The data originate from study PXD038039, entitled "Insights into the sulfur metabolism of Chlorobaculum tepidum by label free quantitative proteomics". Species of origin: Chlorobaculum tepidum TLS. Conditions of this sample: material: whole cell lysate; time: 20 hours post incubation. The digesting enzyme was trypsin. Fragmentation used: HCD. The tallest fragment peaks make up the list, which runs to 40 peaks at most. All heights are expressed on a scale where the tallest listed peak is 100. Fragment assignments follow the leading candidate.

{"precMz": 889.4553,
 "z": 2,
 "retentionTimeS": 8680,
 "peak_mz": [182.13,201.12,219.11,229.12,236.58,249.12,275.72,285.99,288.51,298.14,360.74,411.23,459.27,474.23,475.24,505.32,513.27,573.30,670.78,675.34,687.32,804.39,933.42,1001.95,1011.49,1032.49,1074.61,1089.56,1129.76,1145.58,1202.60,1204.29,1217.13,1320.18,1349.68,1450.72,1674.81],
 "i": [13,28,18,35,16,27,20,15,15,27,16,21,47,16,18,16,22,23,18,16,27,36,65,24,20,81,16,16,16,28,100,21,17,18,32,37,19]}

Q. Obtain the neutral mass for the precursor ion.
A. Taking the proton mass 1.00728 off the m/z and then multiplying by 2 gives 1776.896 Da.

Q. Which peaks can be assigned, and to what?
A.
- y4, 459.27
- y6, 675.34
- y7, 804.39
- y8, 933.42
- y9, 1032.49
- y10, 1145.58
- y11, 1202.60
- y12, 1349.68
- y13, 1450.72
- b2, 229.12
- b4-H2O, 411.23
- a2, 201.12
- internal TF, 249.12

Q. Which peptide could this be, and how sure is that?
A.
1. IDVTFGLVEETDINGR (confident, 99%)

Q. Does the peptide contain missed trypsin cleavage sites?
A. None were missed.